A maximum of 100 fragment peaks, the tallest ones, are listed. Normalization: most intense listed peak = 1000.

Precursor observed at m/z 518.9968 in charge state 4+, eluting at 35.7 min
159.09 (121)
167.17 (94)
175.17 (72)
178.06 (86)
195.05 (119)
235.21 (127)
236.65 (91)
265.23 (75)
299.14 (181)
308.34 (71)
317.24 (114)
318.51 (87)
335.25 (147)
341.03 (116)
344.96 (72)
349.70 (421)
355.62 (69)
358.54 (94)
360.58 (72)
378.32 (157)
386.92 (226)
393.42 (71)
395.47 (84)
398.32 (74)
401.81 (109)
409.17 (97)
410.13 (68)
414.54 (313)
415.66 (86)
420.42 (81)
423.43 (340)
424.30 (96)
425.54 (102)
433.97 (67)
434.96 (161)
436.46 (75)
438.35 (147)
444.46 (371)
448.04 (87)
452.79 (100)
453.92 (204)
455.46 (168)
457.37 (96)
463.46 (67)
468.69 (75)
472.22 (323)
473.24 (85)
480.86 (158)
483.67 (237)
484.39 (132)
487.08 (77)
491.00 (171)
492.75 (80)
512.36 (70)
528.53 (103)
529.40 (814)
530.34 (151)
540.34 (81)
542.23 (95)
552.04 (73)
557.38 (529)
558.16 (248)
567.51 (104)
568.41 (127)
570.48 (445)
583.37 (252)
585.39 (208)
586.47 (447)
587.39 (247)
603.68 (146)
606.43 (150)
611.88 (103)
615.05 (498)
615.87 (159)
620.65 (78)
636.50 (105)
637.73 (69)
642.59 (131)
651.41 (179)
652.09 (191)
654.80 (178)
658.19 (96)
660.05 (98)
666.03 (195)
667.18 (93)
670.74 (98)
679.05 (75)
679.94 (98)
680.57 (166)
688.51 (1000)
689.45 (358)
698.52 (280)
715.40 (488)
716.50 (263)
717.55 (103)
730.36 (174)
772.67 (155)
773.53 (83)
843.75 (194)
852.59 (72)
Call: LGRNEKFDFGH[Carbamidomethyl]WGHC[Carbamidomethyl]R
Assignment confidence: medium, 65%
Also possible: LGRNEKFDFGHWGH[Carbamidomethyl]C[Carbamidomethyl]R - very low, 10%
Too few site-determining ions to place the modification firmly.
Observed mass: 2071.958 Da
Marked peaks (top candidate):
* 159.09 = imm(W)
* 175.17 = y1
* 265.23 = y4^2+
* 335.25 = y2
* 349.70 = b6^2+
* 423.43 = b7^2+ or b4-18
* 472.22 = y3
* 473.24 = y3 13C
* 480.86 = b8^2+
* 512.36 = y4-17
* 529.40 = y4
* 530.34 = y4 13C
* 557.38 = y8^2+
* 570.48 = b5
* 615.05 = y9^2+
* 688.51 = y10^2+
* 698.52 = b6
* 715.40 = y5
* 716.50 = y5 13C

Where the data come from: Source organism: Sus scrofa domesticus. Proteins were digested with trypsin. Mass spectrometer: LTQ Orbitrap Velos. Fragmentation method: CID. Fragments were measured at unit resolution, so match them within 0.5 m/z.